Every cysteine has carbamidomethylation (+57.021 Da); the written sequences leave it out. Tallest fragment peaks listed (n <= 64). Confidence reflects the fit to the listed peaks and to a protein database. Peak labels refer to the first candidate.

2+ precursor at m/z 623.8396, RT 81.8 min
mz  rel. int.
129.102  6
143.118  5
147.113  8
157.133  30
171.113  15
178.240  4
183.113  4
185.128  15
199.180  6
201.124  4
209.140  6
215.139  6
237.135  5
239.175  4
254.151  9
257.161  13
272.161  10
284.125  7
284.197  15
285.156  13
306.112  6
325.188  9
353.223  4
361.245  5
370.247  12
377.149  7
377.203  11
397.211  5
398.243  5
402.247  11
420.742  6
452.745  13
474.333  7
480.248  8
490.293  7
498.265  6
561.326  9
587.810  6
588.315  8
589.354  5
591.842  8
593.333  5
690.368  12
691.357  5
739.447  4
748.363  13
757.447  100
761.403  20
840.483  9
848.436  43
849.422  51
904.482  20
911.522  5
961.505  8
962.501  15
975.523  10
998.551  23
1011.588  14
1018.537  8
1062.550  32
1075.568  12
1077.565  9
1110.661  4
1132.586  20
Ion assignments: y1-H2O (129.102); y1 (147.113); a2 (157.133); b2 (185.128); b3-H2O (254.151); b3 (272.161); int. PAD (284.125); int. SAM(ox) (306.112); b4-H2O (325.188); y3 (361.245); int. PADL (397.211); y8-CH4SO 2+ (420.742); y8 2+ (452.745); y4 (474.333); y11 2+ (588.315); y5 (589.354); prec-CH4SO 2+ (591.842); y7 (757.447); y8-CH4SO (840.483); y8 (904.482); y9-CH4SO (911.522); y9 (975.523); y10-CH4SO (998.551); y10 (1062.550)
Possible peptides:
1) AISAM(ox)PADLTIK (99%)
PTMs: oxidation on M5; Chemical formula: C54H95N13O18S; Mass error: +0.6 ppm; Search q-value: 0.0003; Protein's organism: Caenorhabditis elegans; Residues whose order the peaks leave open: P6-A7, T10-I11

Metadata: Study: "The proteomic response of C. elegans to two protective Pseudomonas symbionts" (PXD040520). The sample analysed here came from Caenorhabditis elegans. Protein digestion was performed with trypsin. Fragmentation by HCD; spectra measured on Orbitrap Fusion Lumos.